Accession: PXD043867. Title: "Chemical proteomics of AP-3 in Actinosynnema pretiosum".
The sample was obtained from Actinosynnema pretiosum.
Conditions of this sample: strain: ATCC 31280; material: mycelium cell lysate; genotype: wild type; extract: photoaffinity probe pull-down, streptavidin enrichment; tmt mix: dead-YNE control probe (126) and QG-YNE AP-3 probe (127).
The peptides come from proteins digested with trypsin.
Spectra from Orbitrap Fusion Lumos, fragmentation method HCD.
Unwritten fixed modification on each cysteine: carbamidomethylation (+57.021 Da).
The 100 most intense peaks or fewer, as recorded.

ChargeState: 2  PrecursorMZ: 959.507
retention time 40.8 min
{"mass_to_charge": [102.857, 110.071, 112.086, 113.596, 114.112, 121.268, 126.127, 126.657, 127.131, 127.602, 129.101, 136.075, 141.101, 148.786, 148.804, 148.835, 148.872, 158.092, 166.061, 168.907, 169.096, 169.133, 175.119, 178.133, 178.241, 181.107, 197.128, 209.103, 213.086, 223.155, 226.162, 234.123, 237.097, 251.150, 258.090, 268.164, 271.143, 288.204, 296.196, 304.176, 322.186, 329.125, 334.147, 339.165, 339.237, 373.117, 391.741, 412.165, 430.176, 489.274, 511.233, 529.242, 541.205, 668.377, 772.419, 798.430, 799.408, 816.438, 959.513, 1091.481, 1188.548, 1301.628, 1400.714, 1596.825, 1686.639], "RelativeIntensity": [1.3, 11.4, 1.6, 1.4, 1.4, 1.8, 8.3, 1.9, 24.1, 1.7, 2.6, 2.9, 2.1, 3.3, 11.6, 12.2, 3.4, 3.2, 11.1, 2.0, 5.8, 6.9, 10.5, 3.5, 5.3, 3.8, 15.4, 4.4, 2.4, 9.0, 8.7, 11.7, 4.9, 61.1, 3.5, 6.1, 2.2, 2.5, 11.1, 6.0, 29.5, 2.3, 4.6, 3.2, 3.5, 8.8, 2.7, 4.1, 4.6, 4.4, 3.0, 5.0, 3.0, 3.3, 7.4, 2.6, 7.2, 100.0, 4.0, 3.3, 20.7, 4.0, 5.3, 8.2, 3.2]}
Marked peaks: 110.071 imm H, 112.086 imm R-NH3, 141.101 int(AP-CO), 158.092 y1-NH3, 169.096 int(AP), 169.133 int(PV-CO), 175.119 y1, 181.107 int(HA-CO), 197.128 int(PV), 209.103 int(HA), 213.086 int(DP), 223.155 a2, 251.150 b2, 258.090 int(PC), 268.164 int(APV), 288.204 y2, 296.196 int(PVV), 304.176 b3-H2O, 322.186 b3, 329.125 int(PAC), 373.117 int(PCD), 430.176 int(PACT), 529.242 int(PACTV), 541.205 int(PCDPA), 798.430 y7-H2O, 799.408 y7-NH3, 816.438 y7, 1091.481 y9, 1188.548 y10, 1301.628 y11, 1400.714 y12, 1596.825 y14
Best match: LHAPVVLPCDPACTVLR
Certainty: 0.99
Theoretical neutral mass: 1916.9965 Da | Explained intensity: 69% | Bond coverage: 9 of 16 | Species: Actinosynnema pretiosum | Order not fixed by the main ion series: L1-H2, P4-V5, C9-D10, P11-V15